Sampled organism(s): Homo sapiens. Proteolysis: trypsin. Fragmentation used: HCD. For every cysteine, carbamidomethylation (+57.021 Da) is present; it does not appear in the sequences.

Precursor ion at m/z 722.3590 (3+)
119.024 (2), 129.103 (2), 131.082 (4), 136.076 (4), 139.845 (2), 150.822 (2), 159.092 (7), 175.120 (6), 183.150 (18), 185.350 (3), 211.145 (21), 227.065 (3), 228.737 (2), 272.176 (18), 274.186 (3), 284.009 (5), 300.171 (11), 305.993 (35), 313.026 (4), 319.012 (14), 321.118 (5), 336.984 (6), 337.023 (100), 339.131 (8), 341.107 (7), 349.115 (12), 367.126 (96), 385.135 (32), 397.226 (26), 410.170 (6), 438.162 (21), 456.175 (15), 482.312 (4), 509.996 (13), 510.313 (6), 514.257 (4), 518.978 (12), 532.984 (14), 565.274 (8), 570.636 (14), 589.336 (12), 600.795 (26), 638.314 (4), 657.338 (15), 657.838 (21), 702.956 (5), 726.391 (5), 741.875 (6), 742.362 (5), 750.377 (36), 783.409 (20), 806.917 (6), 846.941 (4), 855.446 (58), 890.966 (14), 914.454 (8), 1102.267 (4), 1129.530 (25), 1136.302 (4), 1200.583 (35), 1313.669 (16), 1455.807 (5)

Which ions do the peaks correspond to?
y1 +R 175.120; y2 +V 274.186; y5 +SEV 589.336; y6 +H 726.391; y7 +G 783.409; y8 +M 914.454; y10++ +SQ 565.274; y11 +A 1200.583; y11++ 600.795; y12 +I 1313.669; y12++ 657.338; y13++ +W 750.377; y14++ +L 806.917; y15++ +P 855.446; y16++ +A 890.966; b2 +(pyro)-QD 227.065; b4 +GT 385.135; b5 +A 456.175; y15-NH3++ 846.941; b4-H2O 367.126; b5-H2O 438.162; int PL-CO 183.150; int PL 211.145; int LW-CO 272.176; int LW 300.171; int PLW 397.226; int PLWI 510.313; imm(W) 159.092; y12++ iso1 657.838

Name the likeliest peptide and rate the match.
(pyro)-QDGTAPLWIASQMGHSEVVR
Estimated probability: 99%

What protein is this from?
Ankyrin repeat domain-containing protein 29 (ANKRD29, Q8N6D5), residues 176 to 195.

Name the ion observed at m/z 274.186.
The m/z 274.186 peak is y2, meaning the last 2 residues (VR), charge 1+.

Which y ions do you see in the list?
y1, y2, y5, y6, y7, y8, y10, y11, y12, y13, y14, y15 and y16.